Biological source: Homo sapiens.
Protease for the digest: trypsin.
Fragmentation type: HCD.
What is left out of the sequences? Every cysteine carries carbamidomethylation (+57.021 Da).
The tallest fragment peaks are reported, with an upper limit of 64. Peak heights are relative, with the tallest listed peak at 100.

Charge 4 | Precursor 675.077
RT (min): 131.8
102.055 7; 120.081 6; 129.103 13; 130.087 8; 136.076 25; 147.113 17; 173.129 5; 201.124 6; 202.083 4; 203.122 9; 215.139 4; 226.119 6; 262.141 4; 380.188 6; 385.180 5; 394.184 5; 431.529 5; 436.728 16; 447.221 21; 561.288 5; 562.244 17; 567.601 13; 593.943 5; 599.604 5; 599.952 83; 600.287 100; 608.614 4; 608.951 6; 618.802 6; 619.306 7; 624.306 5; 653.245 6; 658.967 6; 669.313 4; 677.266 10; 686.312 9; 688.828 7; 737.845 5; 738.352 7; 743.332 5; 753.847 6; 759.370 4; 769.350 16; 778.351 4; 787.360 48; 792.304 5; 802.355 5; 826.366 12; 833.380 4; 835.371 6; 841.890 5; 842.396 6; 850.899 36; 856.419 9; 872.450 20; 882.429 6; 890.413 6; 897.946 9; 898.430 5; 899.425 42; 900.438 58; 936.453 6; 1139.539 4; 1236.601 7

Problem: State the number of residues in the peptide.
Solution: The peptide has 23 residues.

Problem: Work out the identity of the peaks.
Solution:
147.113 y1 +K
262.141 y2 +D
447.221 y4 +GQ
562.244 y5 +N[Deamidated]
792.304 y7 +DD
737.845 y12++
850.899 y14++ +PE
567.601 y14+++
899.425 y15++ +P
599.952 y15+++
600.287 y20++++
686.312 b6
787.360 b7 +T
394.184 b7++
900.438 b8 +I
129.103 y1-H2O
130.087 y1-NH3
841.890 y14-H2O++
890.413 y15-H2O++
769.350 b7-H2O
385.180 b7-H2O++
882.429 b8-H2O
759.370 a7
872.450 a8
215.139 internal-TI
102.055 Imm-E
136.076 Imm-Y
738.352 y12++ 13C
842.396 y14-H2O++ 13C

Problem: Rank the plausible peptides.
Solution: LGERDDTIPPEYRHLLDDN[Deamidated]GQDK (almost certain)